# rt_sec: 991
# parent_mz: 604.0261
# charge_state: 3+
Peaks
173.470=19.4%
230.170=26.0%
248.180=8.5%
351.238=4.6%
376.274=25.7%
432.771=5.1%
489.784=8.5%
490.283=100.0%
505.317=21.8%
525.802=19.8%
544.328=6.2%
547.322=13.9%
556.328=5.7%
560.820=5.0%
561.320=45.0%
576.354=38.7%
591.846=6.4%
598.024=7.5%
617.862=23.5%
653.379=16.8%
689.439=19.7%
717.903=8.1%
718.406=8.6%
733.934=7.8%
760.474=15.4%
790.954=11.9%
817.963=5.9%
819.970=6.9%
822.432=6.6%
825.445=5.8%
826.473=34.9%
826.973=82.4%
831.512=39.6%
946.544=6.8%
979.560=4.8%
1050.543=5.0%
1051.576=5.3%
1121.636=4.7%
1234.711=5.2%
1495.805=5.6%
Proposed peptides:
- (tmt)-NK(tmt)YDAALAEK(tmt) | 99%
Modified residues: a TMT 6/10/11-plex tag on the N-terminus, a TMT 6/10/11-plex tag on K2 and a TMT 6/10/11-plex tag on K10; Calculated monoisotopic mass: 1809.0605 Da; Explained intensity: 65%; Bond coverage: 9 of 9; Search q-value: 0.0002; Species: Chaetomium thermophilum; Observed mass: 1809.056 Da; Order not fixed by the main ion series: none
Annotation: 230.170 -> tag ion; 351.238 -> b(2) 2+; 376.274 -> y(1); 432.771 -> b(3) 2+; 490.283 -> b(4) 2+; 505.317 -> y(2); 525.802 -> b(5) 2+; 561.320 -> b(6) 2+; 576.354 -> y(3); 598.024 -> precursor-H2O 3+; 617.862 -> b(7) 2+; 653.379 -> b(8) 2+; 689.439 -> y(4); 717.903 -> b(9) 2+; 718.406 -> b(9) 2+ isotope; 733.934 -> y(9) 2+; 760.474 -> y(5); 831.512 -> y(6); 946.544 -> y(7); 979.560 -> b(4); 1121.636 -> b(6); 1234.711 -> b(7)

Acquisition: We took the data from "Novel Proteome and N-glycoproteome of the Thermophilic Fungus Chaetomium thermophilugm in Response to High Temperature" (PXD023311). Sampled organism(s): Thermochaetoides thermophila. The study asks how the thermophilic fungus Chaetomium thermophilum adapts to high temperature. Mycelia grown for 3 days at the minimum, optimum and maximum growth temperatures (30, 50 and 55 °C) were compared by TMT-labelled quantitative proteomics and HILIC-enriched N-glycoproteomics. Recorded for this sample: strain: CGMCC 3.17990; material: mycelium; medium: CCM medium; time: 3 days growth; temperature: 30, 50 and 55 °C mixed in one TMT set; fraction: 3. For digestion, trypsin was used. The peptide ions were fragmented by HCD; the mass spectrometer was Q Exactive Plus.